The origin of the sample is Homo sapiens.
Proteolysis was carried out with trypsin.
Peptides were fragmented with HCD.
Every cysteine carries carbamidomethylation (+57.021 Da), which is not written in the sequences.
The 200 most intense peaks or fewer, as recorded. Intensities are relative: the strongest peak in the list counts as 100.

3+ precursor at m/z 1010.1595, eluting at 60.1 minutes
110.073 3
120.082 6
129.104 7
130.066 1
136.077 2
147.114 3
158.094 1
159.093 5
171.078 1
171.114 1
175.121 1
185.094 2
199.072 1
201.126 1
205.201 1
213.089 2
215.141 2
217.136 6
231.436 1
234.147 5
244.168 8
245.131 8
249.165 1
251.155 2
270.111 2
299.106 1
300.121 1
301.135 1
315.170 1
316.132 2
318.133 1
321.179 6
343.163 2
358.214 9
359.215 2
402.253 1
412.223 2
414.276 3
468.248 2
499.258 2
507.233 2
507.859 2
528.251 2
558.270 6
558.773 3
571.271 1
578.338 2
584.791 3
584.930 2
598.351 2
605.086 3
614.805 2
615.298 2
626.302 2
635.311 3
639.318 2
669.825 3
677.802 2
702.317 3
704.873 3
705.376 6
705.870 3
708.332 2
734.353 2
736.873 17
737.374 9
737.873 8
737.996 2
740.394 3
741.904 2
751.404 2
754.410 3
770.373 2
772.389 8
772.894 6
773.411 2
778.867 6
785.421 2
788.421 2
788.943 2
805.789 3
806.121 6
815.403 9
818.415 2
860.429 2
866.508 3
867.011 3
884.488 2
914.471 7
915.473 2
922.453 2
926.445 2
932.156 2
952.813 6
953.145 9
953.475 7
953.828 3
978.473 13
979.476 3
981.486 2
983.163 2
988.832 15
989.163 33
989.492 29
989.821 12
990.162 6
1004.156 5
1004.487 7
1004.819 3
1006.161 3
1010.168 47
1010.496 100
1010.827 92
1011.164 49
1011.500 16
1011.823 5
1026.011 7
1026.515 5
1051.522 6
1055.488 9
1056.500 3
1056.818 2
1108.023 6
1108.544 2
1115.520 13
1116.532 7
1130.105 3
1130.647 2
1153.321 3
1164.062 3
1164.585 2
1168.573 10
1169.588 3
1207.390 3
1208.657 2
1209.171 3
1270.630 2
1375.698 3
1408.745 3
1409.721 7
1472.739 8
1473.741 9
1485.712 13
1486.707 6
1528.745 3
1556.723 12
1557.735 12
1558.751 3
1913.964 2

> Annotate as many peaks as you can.
147.114 y1, 234.147 y2, 321.179 y3, 468.248 y4, 702.317 y6, 815.403 y7, 978.473 y8, 1115.520 y9, 558.270 y9^2, 614.805 y10^2, 1375.698 y11, 1472.739 y12, 736.873 y12^2, 772.389 y13^2, 952.813 y24^3, 926.445 b8, 1055.488 b9, 528.251 b9^2, 1168.573 b10, 584.791 b10^2, 635.311 b11^2, 1485.712 b13, 1556.723 b14, 778.867 b14^2, 1913.964 b17, 1026.011 b18^2, 1164.062 b20^2, 129.104 y1-H2O, 751.404 y7-CH4SO, 914.471 y8-CH4SO, 1408.745 y12-CH4SO, 704.873 y12-CH4SO^2, 740.394 y13-CH4SO^2, 922.453 y16-NH3^2, 626.302 b11-H2O^2, 669.825 b12-H2O^2, 734.353 b13-H2O^2, 1528.745 a14, 988.832 parent-CH4SO^3, 1004.156 parent-H2O^3, 201.126 int SI, 215.141 int IT, 217.136 int PF-CO, 245.131 int PF, 300.121 int TSE-H2O, 301.135 int HY, 318.133 int TSE, 358.214 int PFL, 110.073 imm. H, 120.082 imm. F, 136.077 imm. Y, 359.215 int PFL isotope, 558.773 y9^2 isotope, 737.374 y12^2 isotope, 737.873 y12^2 2nd isotope, 772.894 y13^2 isotope, 915.473 y8-CH4SO isotope, 953.145 y24^3 isotope, 953.475 y24^3 2nd isotope, 979.476 y8 isotope, 989.163 parent-CH4SO^3 isotope, 989.492 parent-CH4SO^3 2nd isotope, 989.821 parent-CH4SO^3 3rd isotope, 1004.487 parent-H2O^3 isotope, 1004.819 parent-H2O^3 2nd isotope, 1026.515 b18^2 isotope, 1056.500 b9 isotope, 1116.532 y9 isotope, 1473.741 y12 isotope, 1486.707 b13 isotope, 1557.735 b14 isotope, 1558.751 b14 2nd isotope

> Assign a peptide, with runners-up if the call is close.
GDSSIRYFEITSEAPFLHYLSM[Oxidation]FSSK - 0.99